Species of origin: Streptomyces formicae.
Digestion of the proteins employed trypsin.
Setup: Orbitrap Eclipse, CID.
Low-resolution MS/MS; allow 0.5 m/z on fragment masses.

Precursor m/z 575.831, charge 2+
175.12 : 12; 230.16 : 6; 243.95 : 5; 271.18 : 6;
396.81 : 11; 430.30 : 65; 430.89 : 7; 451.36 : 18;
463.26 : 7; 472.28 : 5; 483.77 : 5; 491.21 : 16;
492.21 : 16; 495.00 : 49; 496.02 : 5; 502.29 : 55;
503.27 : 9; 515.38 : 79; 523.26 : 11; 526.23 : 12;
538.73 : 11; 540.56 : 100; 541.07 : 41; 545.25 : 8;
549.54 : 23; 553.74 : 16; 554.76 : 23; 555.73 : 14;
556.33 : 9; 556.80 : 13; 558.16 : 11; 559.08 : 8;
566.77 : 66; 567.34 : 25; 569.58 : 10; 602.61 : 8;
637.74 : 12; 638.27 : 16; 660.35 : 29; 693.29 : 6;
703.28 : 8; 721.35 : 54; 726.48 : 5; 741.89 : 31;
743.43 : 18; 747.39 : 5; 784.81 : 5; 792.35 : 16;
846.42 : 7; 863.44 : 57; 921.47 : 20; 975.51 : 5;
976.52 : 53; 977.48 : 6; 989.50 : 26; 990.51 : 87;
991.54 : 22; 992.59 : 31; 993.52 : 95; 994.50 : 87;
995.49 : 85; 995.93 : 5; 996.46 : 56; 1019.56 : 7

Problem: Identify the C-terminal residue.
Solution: Arginine (R)

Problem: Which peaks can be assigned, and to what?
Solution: 175.12 [y1]; 430.30 [y4]; 660.35 [y6]; 491.21 [b1]; 721.35 [b3]; 792.35 [b4]; 863.44 [b5]; 976.52 [b6]; 703.28 [b3-H2O]; 846.42 [b5-NH3]; 463.26 [a1]; 693.29 [a3]; 566.77 [parent-H2O^2]; 977.48 [b6 M+1]

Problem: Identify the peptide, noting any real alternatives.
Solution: (tmtpro)-WTEAALR - confident, 99%

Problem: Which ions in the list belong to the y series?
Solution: y1, y4 and y6.